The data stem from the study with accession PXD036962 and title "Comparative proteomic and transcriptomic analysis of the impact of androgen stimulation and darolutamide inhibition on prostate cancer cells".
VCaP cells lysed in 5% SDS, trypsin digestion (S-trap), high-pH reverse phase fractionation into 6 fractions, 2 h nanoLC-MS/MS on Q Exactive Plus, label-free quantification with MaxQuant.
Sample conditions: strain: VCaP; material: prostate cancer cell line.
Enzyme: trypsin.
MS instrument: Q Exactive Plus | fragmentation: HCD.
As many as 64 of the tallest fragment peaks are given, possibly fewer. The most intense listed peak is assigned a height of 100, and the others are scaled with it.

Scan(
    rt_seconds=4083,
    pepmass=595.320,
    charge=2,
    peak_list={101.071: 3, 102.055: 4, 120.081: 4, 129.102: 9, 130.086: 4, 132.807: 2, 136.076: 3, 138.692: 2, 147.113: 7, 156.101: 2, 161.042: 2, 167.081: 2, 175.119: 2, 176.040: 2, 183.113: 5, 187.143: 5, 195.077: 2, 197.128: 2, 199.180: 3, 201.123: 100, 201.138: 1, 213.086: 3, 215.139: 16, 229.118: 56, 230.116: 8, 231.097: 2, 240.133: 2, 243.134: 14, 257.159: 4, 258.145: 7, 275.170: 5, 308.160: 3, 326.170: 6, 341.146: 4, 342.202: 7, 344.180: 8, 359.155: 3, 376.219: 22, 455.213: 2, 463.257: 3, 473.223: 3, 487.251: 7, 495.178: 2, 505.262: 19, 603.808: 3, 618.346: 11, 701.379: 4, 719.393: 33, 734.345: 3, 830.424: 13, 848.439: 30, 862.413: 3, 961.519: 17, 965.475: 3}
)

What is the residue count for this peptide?
Residue count: 10.

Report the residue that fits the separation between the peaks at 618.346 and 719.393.
The gap is 101.047, which matches threonine (T), residue mass 101.048.

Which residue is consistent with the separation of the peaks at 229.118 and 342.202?
They sit 113.084 apart, and that matches leucine or isoleucine (L/I) (residue mass 113.084).

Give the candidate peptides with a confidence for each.
DLLETIETQK, probability 99%

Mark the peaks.
a2 = 201.123 | b2 = 229.118 | y6 = 719.393 | y7 = 848.439 | y3 = 376.219 | y4 = 505.262 | y8 = 961.519 | internal-TI = 215.139 | internal-LE = 243.134 | y7-H2O = 830.424 | y5 = 618.346 | y1-H2O = 129.102 | internal-LET = 344.180 | y4-H2O = 487.251 | b3 = 342.202 | y1 = 147.113 | y2-NH3 = 258.145 | internal-LET-H2O = 326.170 | internal-TI-CO = 187.143 | y2 = 275.170 | immonium E = 102.055 | y2-H2O = 257.159 | y1-NH3 = 130.086 | internal-ETQ-H2O = 341.146 | y6-H2O = 701.379 | internal-ET-H2O = 213.086 | internal-ETIE = 473.223 | internal-ETQ = 359.155 | immonium Q = 101.071 | internal-TI-H2O = 197.128 | internal-ET = 231.097